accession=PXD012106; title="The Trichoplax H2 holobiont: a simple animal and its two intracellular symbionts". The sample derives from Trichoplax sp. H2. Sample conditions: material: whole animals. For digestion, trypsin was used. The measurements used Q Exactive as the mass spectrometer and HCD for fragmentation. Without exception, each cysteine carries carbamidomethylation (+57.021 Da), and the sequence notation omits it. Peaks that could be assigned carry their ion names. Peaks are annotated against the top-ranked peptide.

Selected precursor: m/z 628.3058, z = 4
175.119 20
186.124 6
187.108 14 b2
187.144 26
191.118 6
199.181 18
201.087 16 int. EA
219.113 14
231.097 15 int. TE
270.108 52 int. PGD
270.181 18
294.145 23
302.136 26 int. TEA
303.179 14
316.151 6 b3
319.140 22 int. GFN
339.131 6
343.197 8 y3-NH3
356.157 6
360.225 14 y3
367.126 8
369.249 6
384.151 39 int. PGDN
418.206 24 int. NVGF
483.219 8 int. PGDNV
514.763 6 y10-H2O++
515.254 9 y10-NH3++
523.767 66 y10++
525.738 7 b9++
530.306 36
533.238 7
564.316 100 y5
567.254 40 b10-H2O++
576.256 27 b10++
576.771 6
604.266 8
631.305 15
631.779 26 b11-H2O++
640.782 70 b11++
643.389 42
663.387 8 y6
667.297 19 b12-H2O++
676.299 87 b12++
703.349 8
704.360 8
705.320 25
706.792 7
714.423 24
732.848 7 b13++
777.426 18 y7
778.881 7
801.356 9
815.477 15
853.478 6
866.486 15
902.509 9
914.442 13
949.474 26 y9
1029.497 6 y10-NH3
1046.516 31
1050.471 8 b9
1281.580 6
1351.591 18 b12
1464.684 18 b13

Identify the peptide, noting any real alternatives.
1. SVEMHHESLTEALPGDNVGFNVK	very strong, 99%

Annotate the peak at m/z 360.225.
m/z 360.225 is identified as y3, representing the last 3 residues (NVK), charge 1+.